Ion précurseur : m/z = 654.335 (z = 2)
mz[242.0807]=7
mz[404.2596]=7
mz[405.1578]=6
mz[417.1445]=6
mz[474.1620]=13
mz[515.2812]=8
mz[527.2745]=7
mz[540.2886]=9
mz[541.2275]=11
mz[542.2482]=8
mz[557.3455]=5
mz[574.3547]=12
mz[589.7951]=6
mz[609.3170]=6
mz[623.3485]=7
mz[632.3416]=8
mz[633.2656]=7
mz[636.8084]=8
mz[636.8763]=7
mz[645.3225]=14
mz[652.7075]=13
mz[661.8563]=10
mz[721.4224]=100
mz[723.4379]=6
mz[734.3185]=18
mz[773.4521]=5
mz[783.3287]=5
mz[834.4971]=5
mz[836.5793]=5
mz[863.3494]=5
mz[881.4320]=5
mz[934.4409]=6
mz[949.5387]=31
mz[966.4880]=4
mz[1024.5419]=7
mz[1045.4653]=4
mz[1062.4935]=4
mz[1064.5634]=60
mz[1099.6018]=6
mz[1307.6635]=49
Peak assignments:
574.3547  y4
721.4224  y5 +F
834.4971  y6 +L
949.5387  y7 +D
1064.5634  y8 +D
474.1620  b4
734.3185  b6 +LF
1062.4935  b8 +NK(hib)
1045.4653  b8-NH3
645.3225  parent-H2O^2
1307.6635  parent
Candidate peptides:
#1 GWDDLFNK(hib)VK (confidence 85%)
#2 none of these (confidence 15%)
Modified residues: hydroxyisobutyrylation on K8
Molecular formula: C61H90N14O18
Monoisotopic mass: 1306.6558 Da
Bond coverage: 6 of 9
Source protein: Cytoplasmic dynein 1 heavy chain 1 (Dync1h1, Q9JHU4)
Measured neutral mass: 1306.655 Da

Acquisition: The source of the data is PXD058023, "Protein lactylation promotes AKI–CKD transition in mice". Material from Mus musculus was analysed. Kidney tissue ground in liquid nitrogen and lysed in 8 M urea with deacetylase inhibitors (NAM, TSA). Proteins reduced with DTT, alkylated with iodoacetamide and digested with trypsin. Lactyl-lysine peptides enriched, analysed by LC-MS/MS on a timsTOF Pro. Sample details: material: kidney. Enzymatic digestion was performed using trypsin. The data come from timsTOF Pro. These are deconvoluted peaks, so an ion of higher charge, the precursor included, can appear at its 1+ m/z.